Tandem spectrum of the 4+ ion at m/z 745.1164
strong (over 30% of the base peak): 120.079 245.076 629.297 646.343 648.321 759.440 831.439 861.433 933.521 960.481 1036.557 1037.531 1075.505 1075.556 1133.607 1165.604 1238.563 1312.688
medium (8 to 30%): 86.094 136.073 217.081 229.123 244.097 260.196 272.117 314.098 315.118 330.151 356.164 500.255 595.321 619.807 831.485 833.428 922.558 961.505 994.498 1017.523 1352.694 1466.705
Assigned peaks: b9 at 1075.505, y5 at 646.343, y6 at 759.440, immonium F at 120.079, b2 at 245.076, b8 at 960.481, b10 at 1238.563, y10-NH3^2 at 648.321, y14-H2O^2 at 861.433, b12 at 1466.705, immonium L/I at 86.094, immonium Y at 136.073, a2 at 217.081, y2 at 260.196, b3-H2O at 314.098
Interpretation: DESYRPIVDYIDAQFENYLQEELK [strong]
Mods: none
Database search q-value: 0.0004
From protein: Septin-8 (SEPTIN8, Q92599)
Location: 114-137
Species: Homo sapiens
Measured neutral mass: 2976.436 Da
Stretches of unproven order: D1-E2, S3-V8, I11-D12, A13-Y18, Q20-E22, L23-K24

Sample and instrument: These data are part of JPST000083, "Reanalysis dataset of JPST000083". Organism(s): Homo sapiens. Experimental condition: strain: 414C2 induced pluripotent stem cell line; material: cells. The enzyme used for digestion was trypsin. Acquired on TripleTOF 5600.